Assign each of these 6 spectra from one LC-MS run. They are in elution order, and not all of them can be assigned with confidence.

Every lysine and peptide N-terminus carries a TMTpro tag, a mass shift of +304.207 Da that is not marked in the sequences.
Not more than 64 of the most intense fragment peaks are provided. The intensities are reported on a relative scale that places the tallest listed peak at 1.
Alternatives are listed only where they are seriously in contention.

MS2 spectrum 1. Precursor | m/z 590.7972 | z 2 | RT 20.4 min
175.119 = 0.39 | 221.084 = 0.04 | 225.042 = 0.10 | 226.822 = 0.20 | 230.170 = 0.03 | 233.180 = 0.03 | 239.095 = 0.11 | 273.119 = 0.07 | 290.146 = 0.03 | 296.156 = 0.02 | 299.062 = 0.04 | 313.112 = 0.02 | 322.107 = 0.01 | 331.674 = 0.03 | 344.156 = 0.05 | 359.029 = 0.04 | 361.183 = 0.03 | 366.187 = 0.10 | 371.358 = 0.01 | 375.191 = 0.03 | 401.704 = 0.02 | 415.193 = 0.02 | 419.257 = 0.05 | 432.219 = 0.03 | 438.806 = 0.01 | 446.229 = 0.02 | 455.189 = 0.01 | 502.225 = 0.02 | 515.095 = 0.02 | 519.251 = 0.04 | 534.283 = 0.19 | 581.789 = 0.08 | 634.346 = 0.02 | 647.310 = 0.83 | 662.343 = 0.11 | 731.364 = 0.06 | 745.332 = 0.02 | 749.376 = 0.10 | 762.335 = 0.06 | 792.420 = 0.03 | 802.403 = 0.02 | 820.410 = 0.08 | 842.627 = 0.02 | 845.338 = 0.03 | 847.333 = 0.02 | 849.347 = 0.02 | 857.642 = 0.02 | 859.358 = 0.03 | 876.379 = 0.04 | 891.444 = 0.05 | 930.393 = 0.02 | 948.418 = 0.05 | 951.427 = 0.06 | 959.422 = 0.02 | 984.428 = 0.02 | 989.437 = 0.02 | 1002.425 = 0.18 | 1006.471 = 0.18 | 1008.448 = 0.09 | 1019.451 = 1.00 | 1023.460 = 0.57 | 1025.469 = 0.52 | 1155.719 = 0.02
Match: NDGASAADR, very strong, 99%
Molecular formula: C40[13C]7H78N14[15N]2O19
Matched intensity: 41%
Cleavages seen: 7 of 8
Organism: Bdellovibrio bacteriovorus
Observed mass: 1179.580 Da
Identified fragments:
175.119 = 0.39 <y1> | 221.084 = 0.04 <n/a> | 225.042 = 0.10 <n/a> | 226.822 = 0.20 <n/a> | 230.170 = 0.03 <n/a> | 233.180 = 0.03 <n/a> | 239.095 = 0.11 <n/a> | 273.119 = 0.07 <y2-NH3> | 290.146 = 0.03 <y2> | 296.156 = 0.02 <n/a> | 299.062 = 0.04 <n/a> | 313.112 = 0.02 <n/a> | 322.107 = 0.01 <n/a> | 331.674 = 0.03 <n/a> | 344.156 = 0.05 <y3-NH3> | 359.029 = 0.04 <n/a> | 361.183 = 0.03 <y3> | 366.187 = 0.10 <n/a> | 371.358 = 0.01 <n/a> | 375.191 = 0.03 <n/a> | 401.704 = 0.02 <n/a> | 415.193 = 0.02 <y4-NH3> | 419.257 = 0.05 <b1> | 432.219 = 0.03 <y4> | 438.806 = 0.01 <n/a> | 446.229 = 0.02 <n/a> | 455.189 = 0.01 <n/a> | 502.225 = 0.02 <y5-NH3> | 515.095 = 0.02 <n/a> | 519.251 = 0.04 <y5> | 534.283 = 0.19 <b2> | 581.789 = 0.08 <precursor-H2O^2> | 634.346 = 0.02 <a4> | 647.310 = 0.83 <y7> | 662.343 = 0.11 <b4> | 731.364 = 0.06 <b5-H2O> | 745.332 = 0.02 <n/a> | 749.376 = 0.10 <b5> | 762.335 = 0.06 <y8> | 792.420 = 0.03 <a6> | 802.403 = 0.02 <b6-H2O> | 820.410 = 0.08 <b6> | 842.627 = 0.02 <n/a> | 845.338 = 0.03 <n/a> | 847.333 = 0.02 <n/a> | 849.347 = 0.02 <n/a> | 857.642 = 0.02 <n/a> | 859.358 = 0.03 <n/a> | 876.379 = 0.04 <n/a> | 891.444 = 0.05 <b7> | 930.393 = 0.02 <n/a> | 948.418 = 0.05 <n/a> | 951.427 = 0.06 <n/a> | 959.422 = 0.02 <n/a> | 984.428 = 0.02 <n/a> | 989.437 = 0.02 <b8-NH3> | 1002.425 = 0.18 <n/a> | 1006.471 = 0.18 <b8> | 1008.448 = 0.09 <n/a> | 1019.451 = 1.00 <n/a> | 1023.460 = 0.57 <n/a> | 1025.469 = 0.52 <n/a> | 1155.719 = 0.02 <n/a>

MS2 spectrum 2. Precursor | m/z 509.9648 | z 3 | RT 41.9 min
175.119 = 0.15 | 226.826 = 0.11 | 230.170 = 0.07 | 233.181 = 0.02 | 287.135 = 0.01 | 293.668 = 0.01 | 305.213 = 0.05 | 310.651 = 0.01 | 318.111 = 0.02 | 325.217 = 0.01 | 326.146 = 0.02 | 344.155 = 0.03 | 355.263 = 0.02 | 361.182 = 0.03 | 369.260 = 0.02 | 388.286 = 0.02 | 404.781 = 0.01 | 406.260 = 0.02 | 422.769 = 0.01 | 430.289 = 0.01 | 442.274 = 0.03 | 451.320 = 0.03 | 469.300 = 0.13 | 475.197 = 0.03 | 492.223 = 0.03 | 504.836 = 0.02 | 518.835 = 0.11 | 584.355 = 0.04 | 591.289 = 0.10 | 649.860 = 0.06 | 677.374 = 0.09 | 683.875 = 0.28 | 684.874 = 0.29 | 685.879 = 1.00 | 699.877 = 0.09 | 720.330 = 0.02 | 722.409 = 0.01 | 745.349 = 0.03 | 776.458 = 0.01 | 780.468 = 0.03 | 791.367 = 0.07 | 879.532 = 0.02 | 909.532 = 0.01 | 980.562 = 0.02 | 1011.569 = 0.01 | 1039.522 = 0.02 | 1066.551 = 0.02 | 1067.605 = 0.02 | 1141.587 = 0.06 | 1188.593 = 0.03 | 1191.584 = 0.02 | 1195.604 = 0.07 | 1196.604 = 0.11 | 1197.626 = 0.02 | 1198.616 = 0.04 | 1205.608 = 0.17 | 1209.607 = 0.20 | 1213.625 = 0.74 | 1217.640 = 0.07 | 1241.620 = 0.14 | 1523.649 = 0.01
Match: KAEVMGER, very strong, 99%
Molecular formula: C53[13C]14H116N14[15N]4O19S
Matched intensity: 17%
Cleavages seen: 6 of 7
Organism: Bdellovibrio bacteriovorus
Observed mass: 1526.873 Da
Identified fragments:
175.119 = 0.15 <y1> | 226.826 = 0.11 <n/a> | 230.170 = 0.07 <n/a> | 233.181 = 0.02 <n/a> | 287.135 = 0.01 <y2-NH3> | 293.668 = 0.01 <n/a> | 305.213 = 0.05 <cleaved tag> | 310.651 = 0.01 <n/a> | 318.111 = 0.02 <n/a> | 325.217 = 0.01 <n/a> | 326.146 = 0.02 <n/a> | 344.155 = 0.03 <y3-NH3> | 355.263 = 0.02 <n/a> | 361.182 = 0.03 <y3> | 369.260 = 0.02 <b1^2> | 388.286 = 0.02 <n/a> | 404.781 = 0.01 <b2^2> | 406.260 = 0.02 <n/a> | 422.769 = 0.01 <n/a> | 430.289 = 0.01 <n/a> | 442.274 = 0.03 <n/a> | 451.320 = 0.03 <n/a> | 469.300 = 0.13 <b3^2> | 475.197 = 0.03 <y4-NH3> | 492.223 = 0.03 <y4> | 504.836 = 0.02 <n/a> | 518.835 = 0.11 <b4^2> | 584.355 = 0.04 <b5^2> | 591.289 = 0.10 <y5> | 649.860 = 0.06 <n/a> | 677.374 = 0.09 <n/a> | 683.875 = 0.28 <n/a> | 684.874 = 0.29 <n/a> | 685.879 = 1.00 <n/a> | 699.877 = 0.09 <n/a> | 720.330 = 0.02 <y6> | 722.409 = 0.01 <n/a> | 745.349 = 0.03 <n/a> | 776.458 = 0.01 <n/a> | 780.468 = 0.03 <n/a> | 791.367 = 0.07 <y7> | 879.532 = 0.02 <n/a> | 909.532 = 0.01 <n/a> | 980.562 = 0.02 <n/a> | 1011.569 = 0.01 <n/a> | 1039.522 = 0.02 <n/a> | 1066.551 = 0.02 <n/a> | 1067.605 = 0.02 <n/a> | 1141.587 = 0.06 <n/a> | 1188.593 = 0.03 <n/a> | 1191.584 = 0.02 <n/a> | 1195.604 = 0.07 <n/a> | 1196.604 = 0.11 <n/a> | 1197.626 = 0.02 <n/a> | 1198.616 = 0.04 <n/a> | 1205.608 = 0.17 <n/a> | 1209.607 = 0.20 <n/a> | 1213.625 = 0.74 <n/a> | 1217.640 = 0.07 <n/a> | 1241.620 = 0.14 <n/a> | 1523.649 = 0.01 <n/a>

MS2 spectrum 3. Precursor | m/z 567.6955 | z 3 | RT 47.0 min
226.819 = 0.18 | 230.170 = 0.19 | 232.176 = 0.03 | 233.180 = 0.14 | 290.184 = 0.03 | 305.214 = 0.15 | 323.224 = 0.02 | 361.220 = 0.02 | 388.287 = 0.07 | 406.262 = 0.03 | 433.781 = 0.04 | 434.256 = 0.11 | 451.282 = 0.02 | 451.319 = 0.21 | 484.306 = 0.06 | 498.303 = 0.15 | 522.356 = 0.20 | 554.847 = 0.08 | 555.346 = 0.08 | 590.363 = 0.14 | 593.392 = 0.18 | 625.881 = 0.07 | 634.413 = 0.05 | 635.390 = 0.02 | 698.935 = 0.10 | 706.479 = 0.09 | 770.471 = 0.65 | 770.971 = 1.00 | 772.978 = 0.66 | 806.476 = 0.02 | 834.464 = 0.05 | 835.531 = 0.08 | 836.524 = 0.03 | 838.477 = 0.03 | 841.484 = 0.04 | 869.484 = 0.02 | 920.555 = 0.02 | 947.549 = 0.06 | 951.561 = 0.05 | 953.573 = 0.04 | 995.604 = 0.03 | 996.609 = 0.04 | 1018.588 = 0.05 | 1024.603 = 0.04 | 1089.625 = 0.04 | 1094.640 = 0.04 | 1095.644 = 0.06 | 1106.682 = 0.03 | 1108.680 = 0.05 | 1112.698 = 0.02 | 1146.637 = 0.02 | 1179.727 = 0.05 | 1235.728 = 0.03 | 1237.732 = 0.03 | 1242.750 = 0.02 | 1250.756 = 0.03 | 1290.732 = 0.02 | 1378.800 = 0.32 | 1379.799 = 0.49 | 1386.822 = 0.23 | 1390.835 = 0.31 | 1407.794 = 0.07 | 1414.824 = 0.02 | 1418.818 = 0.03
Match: EKELAAK, moderate, 80% / EKEIAAK, very weak, 20%
Observed mass: 1700.065 Da
Identified fragments, assuming the first:
226.819 = 0.18 <n/a> | 230.170 = 0.19 <n/a> | 232.176 = 0.03 <n/a> | 233.180 = 0.14 <n/a> | 290.184 = 0.03 <n/a> | 305.214 = 0.15 <cleaved tag> | 323.224 = 0.02 <n/a> | 361.220 = 0.02 <n/a> | 388.287 = 0.07 <n/a> | 406.262 = 0.03 <a1> | 433.781 = 0.04 <b2^2> | 434.256 = 0.11 <b1> | 451.282 = 0.02 <n/a> | 451.319 = 0.21 <y1> | 484.306 = 0.06 <n/a> | 498.303 = 0.15 <b3^2> | 522.356 = 0.20 <y2> | 554.847 = 0.08 <b4^2> | 555.346 = 0.08 <b4^2+i> | 590.363 = 0.14 <b5^2> | 593.392 = 0.18 <y3> | 625.881 = 0.07 <b6^2> | 634.413 = 0.05 <y6^2> | 635.390 = 0.02 <n/a> | 698.935 = 0.10 <n/a> | 706.479 = 0.09 <y4> | 770.471 = 0.65 <n/a> | 770.971 = 1.00 <n/a> | 772.978 = 0.66 <n/a> | 806.476 = 0.02 <n/a> | 834.464 = 0.05 <n/a> | 835.531 = 0.08 <n/a> | 836.524 = 0.03 <n/a> | 838.477 = 0.03 <n/a> | 841.484 = 0.04 <n/a> | 869.484 = 0.02 <n/a> | 920.555 = 0.02 <n/a> | 947.549 = 0.06 <n/a> | 951.561 = 0.05 <n/a> | 953.573 = 0.04 <n/a> | 995.604 = 0.03 <b3> | 996.609 = 0.04 <b3+i> | 1018.588 = 0.05 <n/a> | 1024.603 = 0.04 <n/a> | 1089.625 = 0.04 <n/a> | 1094.640 = 0.04 <n/a> | 1095.644 = 0.06 <n/a> | 1106.682 = 0.03 <n/a> | 1108.680 = 0.05 <b4> | 1112.698 = 0.02 <n/a> | 1146.637 = 0.02 <n/a> | 1179.727 = 0.05 <b5> | 1235.728 = 0.03 <n/a> | 1237.732 = 0.03 <n/a> | 1242.750 = 0.02 <n/a> | 1250.756 = 0.03 <b6> | 1290.732 = 0.02 <n/a> | 1378.800 = 0.32 <n/a> | 1379.799 = 0.49 <n/a> | 1386.822 = 0.23 <n/a> | 1390.835 = 0.31 <n/a> | 1407.794 = 0.07 <n/a> | 1414.824 = 0.02 <n/a> | 1418.818 = 0.03 <n/a>

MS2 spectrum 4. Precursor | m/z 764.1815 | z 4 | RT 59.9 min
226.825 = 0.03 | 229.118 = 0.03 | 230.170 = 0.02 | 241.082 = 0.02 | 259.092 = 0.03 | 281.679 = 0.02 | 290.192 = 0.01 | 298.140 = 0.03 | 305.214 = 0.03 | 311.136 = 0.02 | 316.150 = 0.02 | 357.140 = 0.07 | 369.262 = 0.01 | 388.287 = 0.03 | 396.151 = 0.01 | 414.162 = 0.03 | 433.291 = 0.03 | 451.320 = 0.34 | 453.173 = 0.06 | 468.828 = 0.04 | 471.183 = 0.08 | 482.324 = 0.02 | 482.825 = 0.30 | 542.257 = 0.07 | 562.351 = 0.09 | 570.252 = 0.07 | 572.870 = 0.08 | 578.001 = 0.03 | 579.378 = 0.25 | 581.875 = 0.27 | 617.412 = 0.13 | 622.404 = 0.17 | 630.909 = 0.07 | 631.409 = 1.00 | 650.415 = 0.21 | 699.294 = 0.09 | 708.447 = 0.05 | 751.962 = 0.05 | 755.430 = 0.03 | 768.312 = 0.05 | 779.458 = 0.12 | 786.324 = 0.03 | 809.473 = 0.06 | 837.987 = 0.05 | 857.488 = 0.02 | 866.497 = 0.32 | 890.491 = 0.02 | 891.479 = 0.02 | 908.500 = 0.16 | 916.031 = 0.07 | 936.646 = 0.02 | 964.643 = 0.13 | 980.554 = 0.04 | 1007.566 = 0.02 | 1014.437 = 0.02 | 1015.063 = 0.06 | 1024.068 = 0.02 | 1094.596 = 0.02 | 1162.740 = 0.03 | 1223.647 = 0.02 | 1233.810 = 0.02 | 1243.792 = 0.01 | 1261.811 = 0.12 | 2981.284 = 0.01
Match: KAGVPTVPGSDGGVESVEEAQK, very strong, 99%
Molecular formula: C114[13C]21H224N28[15N]6O44
Matched intensity: 85%
Cleavages seen: 18 of 21
Organism: Bdellovibrio bacteriovorus
Observed mass: 3052.697 Da
Identified fragments:
226.825 = 0.03 <n/a> | 229.118 = 0.03 <int(VE)> | 230.170 = 0.02 <n/a> | 241.082 = 0.02 <int(EE-H2O)> | 259.092 = 0.03 <int(EE)> | 281.679 = 0.02 <y2-NH3^2> | 290.192 = 0.01 <y2^2> | 298.140 = 0.03 <int(VES-H2O)> | 305.214 = 0.03 <cleaved tag> | 311.136 = 0.02 <n/a> | 316.150 = 0.02 <int(VES)> | 357.140 = 0.07 <int(PGSD)> | 369.262 = 0.01 <b1^2> | 388.287 = 0.03 <n/a> | 396.151 = 0.01 <n/a> | 414.162 = 0.03 <int(PGSDG)> | 433.291 = 0.03 <b3^2> | 451.320 = 0.34 <y1> | 453.173 = 0.06 <n/a> | 468.828 = 0.04 <n/a> | 471.183 = 0.08 <int(PGSDGG)> | 482.324 = 0.02 <n/a> | 482.825 = 0.30 <b4^2> | 542.257 = 0.07 <n/a> | 562.351 = 0.09 <y2-NH3> | 570.252 = 0.07 <n/a> | 572.870 = 0.08 <b6-H2O^2> | 578.001 = 0.03 <n/a> | 579.378 = 0.25 <y2> | 581.875 = 0.27 <b6^2> | 617.412 = 0.13 <n/a> | 622.404 = 0.17 <b7-H2O^2> | 630.909 = 0.07 <n/a> | 631.409 = 1.00 <b7^2> | 650.415 = 0.21 <y3> | 699.294 = 0.09 <n/a> | 708.447 = 0.05 <b9^2> | 751.962 = 0.05 <b10^2> | 755.430 = 0.03 <n/a> | 768.312 = 0.05 <n/a> | 779.458 = 0.12 <y4> | 786.324 = 0.03 <n/a> | 809.473 = 0.06 <b11^2> | 837.987 = 0.05 <b12^2> | 857.488 = 0.02 <b13-H2O^2> | 866.497 = 0.32 <b13^2> | 890.491 = 0.02 <y5-H2O> | 891.479 = 0.02 <y5-NH3> | 908.500 = 0.16 <y5> | 916.031 = 0.07 <b14^2> | 936.646 = 0.02 <a4> | 964.643 = 0.13 <b4> | 980.554 = 0.04 <b15^2> | 1007.566 = 0.02 <y6> | 1014.437 = 0.02 <n/a> | 1015.063 = 0.06 <b16-H2O^2> | 1024.068 = 0.02 <b16^2> | 1094.596 = 0.02 <y7> | 1162.740 = 0.03 <b6> | 1223.647 = 0.02 <y8> | 1233.810 = 0.02 <a7> | 1243.792 = 0.01 <b7-H2O> | 1261.811 = 0.12 <b7> | 2981.284 = 0.01 <n/a>

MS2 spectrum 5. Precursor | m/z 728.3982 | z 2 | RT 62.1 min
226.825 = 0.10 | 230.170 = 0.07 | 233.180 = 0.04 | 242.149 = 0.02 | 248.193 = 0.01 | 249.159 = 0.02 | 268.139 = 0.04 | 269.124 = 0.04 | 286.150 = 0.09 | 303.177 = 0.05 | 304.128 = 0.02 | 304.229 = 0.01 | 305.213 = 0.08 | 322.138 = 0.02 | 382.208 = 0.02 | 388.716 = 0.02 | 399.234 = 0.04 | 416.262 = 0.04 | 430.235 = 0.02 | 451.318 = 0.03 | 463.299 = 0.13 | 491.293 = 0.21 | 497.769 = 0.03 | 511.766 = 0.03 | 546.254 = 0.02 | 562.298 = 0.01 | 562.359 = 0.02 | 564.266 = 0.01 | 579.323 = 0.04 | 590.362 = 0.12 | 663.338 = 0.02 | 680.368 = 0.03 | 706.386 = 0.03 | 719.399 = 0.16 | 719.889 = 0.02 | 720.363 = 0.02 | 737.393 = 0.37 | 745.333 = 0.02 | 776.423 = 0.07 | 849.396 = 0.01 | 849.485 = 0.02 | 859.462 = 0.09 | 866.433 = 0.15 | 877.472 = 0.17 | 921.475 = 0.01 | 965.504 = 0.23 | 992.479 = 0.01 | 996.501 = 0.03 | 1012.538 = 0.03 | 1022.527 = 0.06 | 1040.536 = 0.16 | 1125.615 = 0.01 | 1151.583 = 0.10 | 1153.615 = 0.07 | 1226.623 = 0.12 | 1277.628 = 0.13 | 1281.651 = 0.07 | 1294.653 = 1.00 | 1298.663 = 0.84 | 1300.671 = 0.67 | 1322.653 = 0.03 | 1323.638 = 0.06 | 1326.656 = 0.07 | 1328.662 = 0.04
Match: WVEGTYIQR, very strong, 99%
Molecular formula: C61[13C]7H103N15[15N]2O18
Matched intensity: 39%
Cleavages seen: 7 of 8
Organism: Bdellovibrio bacteriovorus
Observed mass: 1454.782 Da
Identified fragments:
226.825 = 0.10 <n/a> | 230.170 = 0.07 <n/a> | 233.180 = 0.04 <n/a> | 242.149 = 0.02 <n/a> | 248.193 = 0.01 <n/a> | 249.159 = 0.02 <n/a> | 268.139 = 0.04 <n/a> | 269.124 = 0.04 <n/a> | 286.150 = 0.09 <y2-NH3> | 303.177 = 0.05 <y2> | 304.128 = 0.02 <int(GTY-H2O)> | 304.229 = 0.01 <n/a> | 305.213 = 0.08 <cleaved tag> | 322.138 = 0.02 <int(GTY)> | 382.208 = 0.02 <n/a> | 388.716 = 0.02 <n/a> | 399.234 = 0.04 <y3-NH3> | 416.262 = 0.04 <y3> | 430.235 = 0.02 <n/a> | 451.318 = 0.03 <n/a> | 463.299 = 0.13 <a1> | 491.293 = 0.21 <b1> | 497.769 = 0.03 <n/a> | 511.766 = 0.03 <n/a> | 546.254 = 0.02 <n/a> | 562.298 = 0.01 <y4-NH3> | 562.359 = 0.02 <n/a> | 564.266 = 0.01 <n/a> | 579.323 = 0.04 <y4> | 590.362 = 0.12 <b2> | 663.338 = 0.02 <y5-NH3> | 680.368 = 0.03 <y5> | 706.386 = 0.03 <n/a> | 719.399 = 0.16 <b3> | 719.889 = 0.02 <precursor-NH3^2> | 720.363 = 0.02 <y6-NH3> | 737.393 = 0.37 <y6> | 745.333 = 0.02 <n/a> | 776.423 = 0.07 <b4> | 849.396 = 0.01 <n/a> | 849.485 = 0.02 <n/a> | 859.462 = 0.09 <b5-H2O> | 866.433 = 0.15 <y7> | 877.472 = 0.17 <b5> | 921.475 = 0.01 <n/a> | 965.504 = 0.23 <y8> | 992.479 = 0.01 <n/a> | 996.501 = 0.03 <n/a> | 1012.538 = 0.03 <a6> | 1022.527 = 0.06 <b6-H2O> | 1040.536 = 0.16 <b6> | 1125.615 = 0.01 <n/a> | 1151.583 = 0.10 <n/a> | 1153.615 = 0.07 <b7> | 1226.623 = 0.12 <n/a> | 1277.628 = 0.13 <n/a> | 1281.651 = 0.07 <n/a> | 1294.653 = 1.00 <n/a> | 1298.663 = 0.84 <n/a> | 1300.671 = 0.67 <n/a> | 1322.653 = 0.03 <n/a> | 1323.638 = 0.06 <n/a> | 1326.656 = 0.07 <n/a> | 1328.662 = 0.04 <n/a>

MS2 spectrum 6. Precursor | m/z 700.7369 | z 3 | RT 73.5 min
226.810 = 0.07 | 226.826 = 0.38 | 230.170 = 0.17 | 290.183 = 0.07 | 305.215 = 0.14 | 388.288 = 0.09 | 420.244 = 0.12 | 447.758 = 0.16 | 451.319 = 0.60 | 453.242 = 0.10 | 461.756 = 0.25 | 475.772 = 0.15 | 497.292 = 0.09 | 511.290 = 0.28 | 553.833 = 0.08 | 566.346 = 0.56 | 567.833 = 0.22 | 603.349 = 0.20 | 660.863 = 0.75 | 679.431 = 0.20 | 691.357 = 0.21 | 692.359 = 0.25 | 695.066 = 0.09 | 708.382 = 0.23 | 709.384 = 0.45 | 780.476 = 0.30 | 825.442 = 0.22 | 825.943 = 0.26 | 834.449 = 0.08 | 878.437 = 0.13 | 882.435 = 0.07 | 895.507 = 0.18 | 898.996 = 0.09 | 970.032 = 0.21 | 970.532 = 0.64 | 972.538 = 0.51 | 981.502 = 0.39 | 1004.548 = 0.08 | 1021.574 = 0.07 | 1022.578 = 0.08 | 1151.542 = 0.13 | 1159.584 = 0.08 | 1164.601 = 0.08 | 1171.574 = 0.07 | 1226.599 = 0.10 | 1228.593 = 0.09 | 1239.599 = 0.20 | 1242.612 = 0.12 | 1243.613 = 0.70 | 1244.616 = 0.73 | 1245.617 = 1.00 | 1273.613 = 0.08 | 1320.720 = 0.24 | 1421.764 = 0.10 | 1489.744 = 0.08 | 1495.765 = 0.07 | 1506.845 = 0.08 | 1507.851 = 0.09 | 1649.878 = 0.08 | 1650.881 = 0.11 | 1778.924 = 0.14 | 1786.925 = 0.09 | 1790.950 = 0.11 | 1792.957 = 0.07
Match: GRFQEVIADTIDK, very strong, 99%
Molecular formula: C81[13C]14H156N20[15N]4O28
Matched intensity: 37%
Cleavages seen: 8 of 12
Organism: Bdellovibrio bacteriovorus
Observed mass: 2099.189 Da
Identified fragments:
226.810 = 0.07 <n/a> | 226.826 = 0.38 <n/a> | 230.170 = 0.17 <n/a> | 290.183 = 0.07 <n/a> | 305.215 = 0.14 <cleaved tag> | 388.288 = 0.09 <n/a> | 420.244 = 0.12 <n/a> | 447.758 = 0.16 <n/a> | 451.319 = 0.60 <y1> | 453.242 = 0.10 <b5-NH3^2> | 461.756 = 0.25 <b5^2> | 475.772 = 0.15 <n/a> | 497.292 = 0.09 <n/a> | 511.290 = 0.28 <b6^2> | 553.833 = 0.08 <n/a> | 566.346 = 0.56 <y2> | 567.833 = 0.22 <b7^2> | 603.349 = 0.20 <b8^2> | 660.863 = 0.75 <b9^2> | 679.431 = 0.20 <y3> | 691.357 = 0.21 <n/a> | 692.359 = 0.25 <n/a> | 695.066 = 0.09 <precursor-NH3^3> | 708.382 = 0.23 <n/a> | 709.384 = 0.45 <n/a> | 780.476 = 0.30 <y4> | 825.442 = 0.22 <b12^2> | 825.943 = 0.26 <b12^2+i> | 834.449 = 0.08 <n/a> | 878.437 = 0.13 <n/a> | 882.435 = 0.07 <n/a> | 895.507 = 0.18 <y5> | 898.996 = 0.09 <n/a> | 970.032 = 0.21 <n/a> | 970.532 = 0.64 <n/a> | 972.538 = 0.51 <n/a> | 981.502 = 0.39 <n/a> | 1004.548 = 0.08 <b6-NH3> | 1021.574 = 0.07 <b6> | 1022.578 = 0.08 <b6+i> | 1151.542 = 0.13 <n/a> | 1159.584 = 0.08 <n/a> | 1164.601 = 0.08 <n/a> | 1171.574 = 0.07 <n/a> | 1226.599 = 0.10 <n/a> | 1228.593 = 0.09 <n/a> | 1239.599 = 0.20 <n/a> | 1242.612 = 0.12 <n/a> | 1243.613 = 0.70 <n/a> | 1244.616 = 0.73 <n/a> | 1245.617 = 1.00 <n/a> | 1273.613 = 0.08 <n/a> | 1320.720 = 0.24 <b9> | 1421.764 = 0.10 <b10> | 1489.744 = 0.08 <n/a> | 1495.765 = 0.07 <n/a> | 1506.845 = 0.08 <n/a> | 1507.851 = 0.09 <n/a> | 1649.878 = 0.08 <b12> | 1650.881 = 0.11 <b12+i> | 1778.924 = 0.14 <n/a> | 1786.925 = 0.09 <n/a> | 1790.950 = 0.11 <n/a> | 1792.957 = 0.07 <n/a>

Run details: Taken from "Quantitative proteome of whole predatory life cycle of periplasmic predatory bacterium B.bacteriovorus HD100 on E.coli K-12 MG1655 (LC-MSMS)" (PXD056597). Species of origin: Bdellovibrio bacteriovorus HD100. The sample: strain: HD100 and K-12 MG1655; material: cell pellet; genotype: wild type; medium: Ca/HEPES buffer. The digestion used trypsin. Mass spectrometer: Orbitrap Fusion Lumos.